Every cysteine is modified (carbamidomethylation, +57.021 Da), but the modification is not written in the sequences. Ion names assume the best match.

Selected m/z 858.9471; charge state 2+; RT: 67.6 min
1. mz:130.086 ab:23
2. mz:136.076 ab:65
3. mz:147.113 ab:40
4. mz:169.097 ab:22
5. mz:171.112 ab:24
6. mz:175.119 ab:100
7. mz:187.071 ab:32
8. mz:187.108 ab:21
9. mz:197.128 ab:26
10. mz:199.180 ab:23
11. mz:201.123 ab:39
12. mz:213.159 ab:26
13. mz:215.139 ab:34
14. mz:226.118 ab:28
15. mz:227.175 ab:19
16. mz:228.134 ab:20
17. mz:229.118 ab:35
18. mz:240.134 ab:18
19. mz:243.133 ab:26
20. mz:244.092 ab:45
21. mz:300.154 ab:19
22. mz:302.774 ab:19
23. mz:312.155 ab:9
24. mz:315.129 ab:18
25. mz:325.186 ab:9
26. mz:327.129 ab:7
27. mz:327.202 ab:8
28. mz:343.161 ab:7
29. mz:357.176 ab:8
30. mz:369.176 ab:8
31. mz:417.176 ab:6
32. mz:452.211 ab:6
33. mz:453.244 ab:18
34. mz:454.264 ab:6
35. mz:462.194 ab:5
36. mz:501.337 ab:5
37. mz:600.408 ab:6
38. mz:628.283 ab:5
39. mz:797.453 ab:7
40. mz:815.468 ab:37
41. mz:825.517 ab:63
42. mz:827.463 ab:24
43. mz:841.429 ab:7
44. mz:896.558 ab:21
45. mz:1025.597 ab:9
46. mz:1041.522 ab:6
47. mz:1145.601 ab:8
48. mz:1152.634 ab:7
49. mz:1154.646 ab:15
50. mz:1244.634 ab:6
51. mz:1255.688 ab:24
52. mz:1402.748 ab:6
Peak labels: y1 +K at 147.113, y4 +QLL at 501.337, y5 +V at 600.408, y7 +PQ at 825.517, y8 +A at 896.558, y9 +E at 1025.597, y10 +E at 1154.646, y11 +T at 1255.688, y12 +F at 1402.748, b3 +GAN[Deamidated] at 244.092, b4 +A at 315.129, b5 +F at 462.194, y1-NH3 at 130.086, int PQV at 325.186, int PQVQ at 453.244
Proposed sequence: GAN[Deamidated]AFTEEAPQVQLLK [95%]
Molecular formula: C76H121N19O26
Monoisotopic mass: 1715.8730 Da
Share of listed intensity explained: 29%
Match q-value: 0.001
Order not shown by the fragments: G1-N3, P10-Q11, Q13-L15

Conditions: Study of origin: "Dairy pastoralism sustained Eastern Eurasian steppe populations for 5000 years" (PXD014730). Recorded for this sample: organism: Homo sapiens (ancient); material: dental calculus; extract: demineralized, SP3 protein extraction. Protein cleavage by trypsin. MS/MS acquired on Q Exactive.